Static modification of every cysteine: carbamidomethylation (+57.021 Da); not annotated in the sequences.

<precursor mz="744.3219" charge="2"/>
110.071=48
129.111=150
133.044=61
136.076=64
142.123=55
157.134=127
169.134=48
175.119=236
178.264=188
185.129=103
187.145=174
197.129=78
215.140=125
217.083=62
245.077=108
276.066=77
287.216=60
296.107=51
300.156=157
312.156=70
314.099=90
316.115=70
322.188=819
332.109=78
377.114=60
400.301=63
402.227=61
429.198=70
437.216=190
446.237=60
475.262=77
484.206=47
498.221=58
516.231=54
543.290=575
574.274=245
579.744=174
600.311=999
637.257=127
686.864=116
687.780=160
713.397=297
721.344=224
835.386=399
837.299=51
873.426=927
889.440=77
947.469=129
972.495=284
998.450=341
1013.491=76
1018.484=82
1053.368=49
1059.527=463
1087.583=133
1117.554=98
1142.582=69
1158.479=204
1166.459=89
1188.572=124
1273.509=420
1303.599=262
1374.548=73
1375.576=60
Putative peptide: LTDCYNFHDFR
Chance of being right: 99%
PTMs: only the fixed ones | Chemical formula: C66H90N18O20S | Calculated mass: 1486.6299 Da | Mass error: -0.5 ppm | Backbone bonds with an ion: 10 of 10 | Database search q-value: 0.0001 | Protein match: L-lactate dehydrogenase (Cytochrome) protein (lldD1, Q2KD39) | Organism: Rhizobium etli | Precursor neutral mass: 1486.629 Da
Assigned peaks: y1 = 175.119, y2 = 322.188, y3 = 437.216, y4 = 574.274, y5 = 721.344, y6 = 835.386, y7 = 998.450, y8 = 1158.479, y8²⁺ = 579.744, y9 = 1273.509, y9²⁺ = 637.257, y10 = 1374.548, y10²⁺ = 687.780, b2 = 215.140, b9 = 1166.459, b2-H2O = 197.129, b3-H2O = 312.156, a2 = 187.145, internal TDC = 377.114, H immonium = 110.071, C(cam) immonium = 133.044, Y immonium = 136.076
Apparently also in the isolation window: LADESVCIGPPSSR [z=2] - b2 = 185.129, b3 = 300.156, b4 = 429.198, y4 = 446.237, b5 = 516.231, y5 = 543.290, y6 = 600.311, y7 = 713.397, y8 = 873.426, y9 = 972.495, y10 = 1059.527, y11 = 1188.572, y12 = 1303.599

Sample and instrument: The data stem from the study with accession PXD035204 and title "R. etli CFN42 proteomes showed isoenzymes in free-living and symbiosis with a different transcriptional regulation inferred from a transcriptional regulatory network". The sample analysed here came from Rhizobium etli CFN 42. Recorded for this sample: strain: CFN42; material: free-living cells; setting: free-living culture; time: 6 h growth; medium: minimal medium with ammonium chloride and succinate. Protein digestion was performed with trypsin. The measurements used LTQ as the mass spectrometer and HCD for fragmentation.